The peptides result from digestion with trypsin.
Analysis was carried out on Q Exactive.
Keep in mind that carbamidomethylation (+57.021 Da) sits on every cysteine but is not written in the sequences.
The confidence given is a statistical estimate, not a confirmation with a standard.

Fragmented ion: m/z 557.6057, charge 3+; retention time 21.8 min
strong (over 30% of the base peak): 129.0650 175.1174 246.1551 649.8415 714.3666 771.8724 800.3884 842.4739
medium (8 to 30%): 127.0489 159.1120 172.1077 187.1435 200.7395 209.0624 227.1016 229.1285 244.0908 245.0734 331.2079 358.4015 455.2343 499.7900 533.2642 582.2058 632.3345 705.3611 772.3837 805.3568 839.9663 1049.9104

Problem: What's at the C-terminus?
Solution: Arginine, written R.

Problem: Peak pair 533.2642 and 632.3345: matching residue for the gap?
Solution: The match is valine (V): gap 99.0703, residue mass 99.0684.

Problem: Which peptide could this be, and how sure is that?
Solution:
#1 AGDEGQDRPIVASEAR: secure

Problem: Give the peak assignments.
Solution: b2 (129.0650) | y1 (175.1174) | y2-NH3 (229.1285) | b3 (244.0908) | internal-DE (245.0734) | y2 (246.1551) | y9++ (499.7900) | y5 (533.2642) | y6 (632.3345) | y12++ (649.8415) | y13-H2O++ (705.3611) | y13++ (714.3666) | y14++ (771.8724) | y15++ (800.3884) | y8 (842.4739)

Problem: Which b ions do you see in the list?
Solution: b2 and b3.